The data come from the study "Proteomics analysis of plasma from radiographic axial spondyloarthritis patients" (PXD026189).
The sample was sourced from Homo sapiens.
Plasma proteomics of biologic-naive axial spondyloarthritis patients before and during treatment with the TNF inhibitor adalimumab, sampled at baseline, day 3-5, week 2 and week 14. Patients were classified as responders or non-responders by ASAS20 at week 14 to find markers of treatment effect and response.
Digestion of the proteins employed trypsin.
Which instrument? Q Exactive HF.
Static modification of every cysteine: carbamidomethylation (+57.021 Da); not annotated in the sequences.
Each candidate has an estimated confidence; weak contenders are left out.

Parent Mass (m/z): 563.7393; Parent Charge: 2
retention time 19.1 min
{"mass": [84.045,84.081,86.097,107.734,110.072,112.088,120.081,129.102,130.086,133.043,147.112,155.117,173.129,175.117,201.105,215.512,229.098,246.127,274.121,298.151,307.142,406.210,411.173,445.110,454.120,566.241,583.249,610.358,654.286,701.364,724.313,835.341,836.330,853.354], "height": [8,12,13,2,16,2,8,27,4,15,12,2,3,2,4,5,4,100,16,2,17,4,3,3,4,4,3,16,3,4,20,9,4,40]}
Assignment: CIEGTCVCK, 0.99
Modifications: only the fixed ones; Elemental formula: C43H75N13O16S3; Precursor mass error: +2.1 ppm; Intensity explained: 78%; Bond coverage: 6 of 8; Protein: Complement factor I (CFI, P05156); Residues: 54-62; Organism: Homo sapiens; Measured neutral mass: 1125.464 Da; Order taken from the database: C1-I2, G4-T5
Interpreted peaks: 246.127 a2, 853.354 y7, 129.102 y1-H2O, 724.313 y6, 307.142 y2, 274.121 b2, 133.043 a1, 86.097 imm(L/I), 84.081 imm(K-NH3), 147.112 y1, 835.341 y7-H2O, 84.045 imm(E-H2O), 566.241 y4, 406.210 y3, 130.086 y1-NH3, 836.330 y7-NH3